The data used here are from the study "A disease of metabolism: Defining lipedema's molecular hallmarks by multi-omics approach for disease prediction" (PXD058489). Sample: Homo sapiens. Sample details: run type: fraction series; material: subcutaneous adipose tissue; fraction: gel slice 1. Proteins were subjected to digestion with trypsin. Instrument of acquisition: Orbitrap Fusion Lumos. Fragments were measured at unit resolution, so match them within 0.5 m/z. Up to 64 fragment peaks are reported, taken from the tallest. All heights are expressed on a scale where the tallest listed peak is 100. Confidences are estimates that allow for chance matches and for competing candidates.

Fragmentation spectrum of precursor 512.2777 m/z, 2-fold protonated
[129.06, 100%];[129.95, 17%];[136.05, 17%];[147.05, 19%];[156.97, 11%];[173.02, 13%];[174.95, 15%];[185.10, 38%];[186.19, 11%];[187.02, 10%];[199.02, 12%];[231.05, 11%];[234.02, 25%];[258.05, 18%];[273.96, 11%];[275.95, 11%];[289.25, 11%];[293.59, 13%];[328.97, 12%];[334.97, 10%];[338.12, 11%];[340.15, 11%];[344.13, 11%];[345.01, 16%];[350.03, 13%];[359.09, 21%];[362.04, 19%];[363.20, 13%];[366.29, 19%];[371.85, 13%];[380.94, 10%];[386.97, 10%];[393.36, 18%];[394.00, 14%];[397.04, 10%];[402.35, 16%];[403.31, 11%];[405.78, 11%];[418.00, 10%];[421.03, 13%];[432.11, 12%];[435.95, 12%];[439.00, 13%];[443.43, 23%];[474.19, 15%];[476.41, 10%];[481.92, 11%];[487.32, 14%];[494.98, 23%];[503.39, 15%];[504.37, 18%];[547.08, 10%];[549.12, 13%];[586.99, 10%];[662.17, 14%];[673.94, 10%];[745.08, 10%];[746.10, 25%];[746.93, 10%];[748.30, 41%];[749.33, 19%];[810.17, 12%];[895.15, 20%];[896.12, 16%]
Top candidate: KFSDAIQSK
Certainty: very strong
PTMs: none | Formula: C45H74N12O15 | Explained intensity: 31% | Backbone bonds with an ion: 5 of 8 | Protein: Golgin subfamily B member 1 (GOLGB1, Q14789) | Protein positions: 2214-2222 | Precursor neutral mass: 1022.541 Da | Residues the ladder does not order: K1-F2, S3-A5
Fragment assignments:
  129.06 y1-H2O+
  147.05 y1+
  234.02 y2+
  258.05 b2-H2O+
  275.95 b2+
  344.13 y3-H2O+
  345.01 b3-H2O+ or y3-NH3+
  362.04 y3+
  503.39 precursor-H2O++
  549.12 b5+
  662.17 b6+
  748.30 y7+
  749.33 y7+ isotope